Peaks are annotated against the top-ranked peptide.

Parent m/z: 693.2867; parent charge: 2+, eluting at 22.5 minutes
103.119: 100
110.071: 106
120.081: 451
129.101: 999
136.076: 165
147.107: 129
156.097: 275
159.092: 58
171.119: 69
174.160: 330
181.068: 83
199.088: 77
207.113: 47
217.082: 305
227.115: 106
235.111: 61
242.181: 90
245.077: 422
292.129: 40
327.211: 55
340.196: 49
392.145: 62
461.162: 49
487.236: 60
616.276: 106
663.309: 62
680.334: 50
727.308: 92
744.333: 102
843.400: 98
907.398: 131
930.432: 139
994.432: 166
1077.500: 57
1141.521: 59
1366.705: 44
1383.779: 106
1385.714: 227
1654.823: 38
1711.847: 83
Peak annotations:
ion	m/z
imm F	120.081
b2	245.077
a2	217.082
y8	994.432
imm Y	136.076
y8-CH4SO	930.432
y7	907.398
y5	616.276
imm H	110.071
y2	227.115
y6	744.333
y7-CH4SO	843.400
y6-NH3	727.308
b3	392.145
y4	487.236
y9-CH4SO	1077.500
y6-CH4SO	680.334
y3	340.196
b4-H2O	461.162
int(YQ)	292.129
Suggested sequence: DEFSYQEM[Oxidation]IAH
ID confidence: 99%
Not ruled out: none in contention
PTMs: oxidation on M8; Monoisotopic mass: 1384.5605 Da; Precursor mass error: -1.2 ppm; Cleavages seen: 8 of 10; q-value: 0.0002; Measured neutral mass: 1384.559 Da; Peptide ends: one end was not made by the enzyme

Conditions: Peptides were generated by digestion with trypsin.